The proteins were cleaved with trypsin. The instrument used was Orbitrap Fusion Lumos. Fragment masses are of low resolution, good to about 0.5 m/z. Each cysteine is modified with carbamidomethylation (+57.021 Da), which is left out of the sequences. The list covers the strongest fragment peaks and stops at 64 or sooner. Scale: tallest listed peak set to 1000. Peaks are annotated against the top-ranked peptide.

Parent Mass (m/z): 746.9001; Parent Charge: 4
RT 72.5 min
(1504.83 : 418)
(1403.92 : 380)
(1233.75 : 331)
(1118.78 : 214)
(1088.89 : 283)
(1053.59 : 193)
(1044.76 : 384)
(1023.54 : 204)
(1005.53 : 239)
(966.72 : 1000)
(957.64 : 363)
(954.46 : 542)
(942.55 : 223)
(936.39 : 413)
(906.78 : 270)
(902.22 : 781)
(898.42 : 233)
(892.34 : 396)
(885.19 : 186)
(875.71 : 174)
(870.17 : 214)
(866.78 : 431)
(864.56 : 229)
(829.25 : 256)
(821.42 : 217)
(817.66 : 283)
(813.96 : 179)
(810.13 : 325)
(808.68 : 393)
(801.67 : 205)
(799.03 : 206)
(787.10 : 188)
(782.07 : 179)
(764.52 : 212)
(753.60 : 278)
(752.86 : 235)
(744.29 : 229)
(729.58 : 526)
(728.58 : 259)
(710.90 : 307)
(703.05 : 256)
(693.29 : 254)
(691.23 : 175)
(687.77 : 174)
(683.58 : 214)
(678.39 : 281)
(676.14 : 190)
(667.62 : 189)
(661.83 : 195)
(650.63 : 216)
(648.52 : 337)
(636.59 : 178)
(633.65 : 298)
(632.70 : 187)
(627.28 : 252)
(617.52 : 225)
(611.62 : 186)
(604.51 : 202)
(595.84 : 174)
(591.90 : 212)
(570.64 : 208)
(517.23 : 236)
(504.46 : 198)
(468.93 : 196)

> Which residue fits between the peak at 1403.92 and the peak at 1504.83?
A gap of 100.91 fits threonine (T), residue mass 101.05.

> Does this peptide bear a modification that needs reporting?
No, none.

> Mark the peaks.
- y4, 517.23
- y7, 892.34
- y8, 1005.53
- y9, 1118.78
- y10, 1233.75
- y10++, 617.52
- y12, 1403.92
- y13, 1504.83
- y15++, 866.78
- y16++, 902.22
- y17++, 966.72
- y19++, 1044.76
- b10, 954.46
- b11, 1053.59
- b12++, 591.90
- b13++, 627.28
- b10-H2O, 936.39

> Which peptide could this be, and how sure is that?
* AHVTLGCASGVEAVQTGIDLLEFVKLEK - 0.99